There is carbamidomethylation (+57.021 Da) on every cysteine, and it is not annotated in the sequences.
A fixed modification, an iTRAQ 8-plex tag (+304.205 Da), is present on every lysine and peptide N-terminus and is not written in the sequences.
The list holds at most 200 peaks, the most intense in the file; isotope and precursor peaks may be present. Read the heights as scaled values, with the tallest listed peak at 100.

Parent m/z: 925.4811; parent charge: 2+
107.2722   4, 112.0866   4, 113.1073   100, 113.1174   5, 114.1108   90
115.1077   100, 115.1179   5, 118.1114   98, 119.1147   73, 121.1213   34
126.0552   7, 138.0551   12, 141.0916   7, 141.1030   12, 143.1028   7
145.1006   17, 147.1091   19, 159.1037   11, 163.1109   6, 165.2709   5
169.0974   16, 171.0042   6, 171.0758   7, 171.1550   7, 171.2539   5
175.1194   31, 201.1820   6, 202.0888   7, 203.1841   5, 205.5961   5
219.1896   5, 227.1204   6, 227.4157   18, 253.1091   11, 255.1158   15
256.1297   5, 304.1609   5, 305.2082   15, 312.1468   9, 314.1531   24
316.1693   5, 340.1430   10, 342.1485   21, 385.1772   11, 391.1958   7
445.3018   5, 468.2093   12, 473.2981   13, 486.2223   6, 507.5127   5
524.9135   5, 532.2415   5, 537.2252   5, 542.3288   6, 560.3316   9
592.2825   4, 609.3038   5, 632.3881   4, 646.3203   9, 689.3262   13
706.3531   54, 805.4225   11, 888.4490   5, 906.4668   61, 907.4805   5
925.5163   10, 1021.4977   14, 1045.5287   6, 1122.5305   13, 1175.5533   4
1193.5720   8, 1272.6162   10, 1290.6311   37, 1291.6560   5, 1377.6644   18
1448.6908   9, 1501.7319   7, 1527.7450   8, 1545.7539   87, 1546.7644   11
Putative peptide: PASPATDTVPAFSER (near certain)
PTMs: only the fixed ones | Explained intensity: 66% | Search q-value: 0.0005
Fragment assignments: 112.0866 R-NH3 immonium, 113.1073 reporter ion, 113.1174 reporter ion, 114.1108 reporter ion, 115.1077 reporter ion, 115.1179 reporter ion, 118.1114 reporter ion, 119.1147 reporter ion, 121.1213 reporter ion, 141.1030 int PA-CO, 169.0974 int PA, 175.1194 y1, 256.1297 int ASP, 304.1609 y2, 391.1958 y3, 445.3018 a2, 473.2981 b2, 486.2223 int PATDT, 532.2415 int PAFSE, 542.3288 b3-H2O, 560.3316 b3, 592.2825 y5-NH3, 609.3038 y5, 689.3262 y13^2+, 706.3531 y6, 805.4225 y7, 888.4490 y8-H2O, 906.4668 y8, 1021.4977 y9, 1045.5287 b8, 1122.5305 y10, 1175.5533 y11-H2O, 1193.5720 y11, 1272.6162 y12-H2O, 1290.6311 y12, 1377.6644 y13, 1448.6908 y14

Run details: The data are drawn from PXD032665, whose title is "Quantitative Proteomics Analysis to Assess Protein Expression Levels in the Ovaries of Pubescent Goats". Organism: Capra hircus. The sample: strain: Anhui white goat; material: ovary; itraq mix: prepubertal and pubertal ovaries. The protein sample was treated with trypsin for digestion. Note that the instrument was Q Exactive HF.